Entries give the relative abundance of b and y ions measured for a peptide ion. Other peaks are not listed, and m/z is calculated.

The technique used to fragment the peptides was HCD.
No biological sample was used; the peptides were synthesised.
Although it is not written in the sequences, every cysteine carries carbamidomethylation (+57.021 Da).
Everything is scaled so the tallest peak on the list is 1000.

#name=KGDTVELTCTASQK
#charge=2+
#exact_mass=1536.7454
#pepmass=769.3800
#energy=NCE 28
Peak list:
147.113 → 430 "y1+"
186.124 → 120 "b2+"
275.171 → 220 "y2+"
301.151 → 490 "b3+"
362.203 → 660 "y3+"
402.198 → 140 "b4+"
422.724 → 80 "b8++"
433.241 → 250 "y4+"
501.267 → 420 "b5+"
534.288 → 260 "y5+"
553.263 → 30 "b10++"
568.784 → 20 "y10++"
588.782 → 60 "b11++"
630.309 → 350 "b6+"
632.298 → 80 "b12++"
694.319 → 390 "y6+"
696.327 → 30 "b13++"
705.332 → 80 "y13++"
743.393 → 510 "b7+"
795.367 → 770 "y7+"
844.441 → 310 "b8+"
908.451 → 620 "y8+"
1004.472 → 160 "b9+"
1037.493 → 1000 "y9+"
1105.519 → 150 "b10+"
1136.562 → 370 "y10+"
1176.557 → 320 "b11+"
1237.609 → 350 "y11+"
1263.589 → 240 "b12+"
1352.636 → 150 "y12+"
1391.647 → 260 "b13+"
1409.658 → 600 "y13+"

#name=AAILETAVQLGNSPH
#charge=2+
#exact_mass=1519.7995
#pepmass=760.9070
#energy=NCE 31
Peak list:
143.081 → 70 "b2+"
156.077 → 270 "y1+"
253.130 → 550 "y2+"
256.166 → 1000 "b3+"
340.162 → 210 "y3+"
369.250 → 200 "b4+"
454.204 → 150 "y4+"
498.292 → 110 "b5+"
511.226 → 660 "y5+"
599.340 → 100 "b6+"
624.310 → 530 "y6+"
670.377 → 140 "b7+"
752.369 → 310 "y7+"
769.445 → 80 "b8+"
851.437 → 490 "y8+"
897.504 → 40 "b9+"
922.474 → 320 "y9+"
1010.588 → 20 "b10+"
1023.522 → 510 "y10+"
1152.564 → 400 "y11+"
1265.648 → 200 "y12+"
1378.733 → 10 "y13+"

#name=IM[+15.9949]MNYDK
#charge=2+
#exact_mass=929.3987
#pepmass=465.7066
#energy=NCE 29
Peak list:
147.113 → 200 "y1+"
261.127 → 320 "b2+"
262.140 → 220 "y2+"
392.167 → 20 "b3+"
409.165 → 120 "y6++"
425.203 → 280 "y3+"
506.210 → 30 "b4+"
539.246 → 260 "y4+"
670.286 → 1000 "y5+"
817.322 → 870 "y6+"

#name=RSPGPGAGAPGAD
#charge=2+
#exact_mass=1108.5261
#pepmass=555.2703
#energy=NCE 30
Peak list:
134.045 → 30 "y1+"
205.082 → 50 "y2+"
244.140 → 50 "b2+"
262.103 → 30 "y3+"
340.677 → 60 "b8++"
359.156 → 900 "y4+"
376.196 → 80 "b9++"
398.215 → 30 "b4+"
424.722 → 40 "b10++"
430.193 → 30 "y5+"
453.233 → 90 "b11++"
488.752 → 60 "b12++"
552.289 → 20 "b6+"
623.326 → 60 "b7+"
680.347 → 100 "b8+"
751.385 → 1000 "b9+"
866.400 → 30 "y11+"
905.459 → 70 "b11+"
976.496 → 10 "b12+"

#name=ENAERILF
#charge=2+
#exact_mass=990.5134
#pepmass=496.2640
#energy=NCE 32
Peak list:
166.086 → 1000 "y1+"
244.093 → 90 "b2+"
279.170 → 180 "y2+"
300.640 → 30 "b5++"
357.182 → 40 "b6++"
548.355 → 170 "y4+"
600.274 → 120 "b5+"
677.398 → 340 "y5+"
713.358 → 210 "b6+"
748.435 → 750 "y6+"
826.442 → 190 "b7+"
862.478 → 100 "y7+"

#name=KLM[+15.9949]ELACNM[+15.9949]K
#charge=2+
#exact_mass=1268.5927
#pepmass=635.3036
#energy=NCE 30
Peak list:
147.113 → 471 "y1+"
242.186 → 529 "b2+"
294.148 → 412 "y2+"
389.222 → 206 "b3+"
408.191 → 382 "y3+"
488.733 → 88 "b8++"
514.714 → 235 "y8++"
518.264 → 235 "b4+"
562.251 → 235 "b9++"
568.222 → 647 "y4+"
631.348 → 500 "b5+"
639.259 → 1000 "y5+"
702.385 → 500 "b6+"
752.343 → 676 "y6+"
862.416 → 323 "b7+"
881.386 → 676 "y7+"
976.459 → 382 "b8+"
1028.421 → 882 "y8+"
1123.495 → 147 "b9+"
1141.505 → 735 "y9+"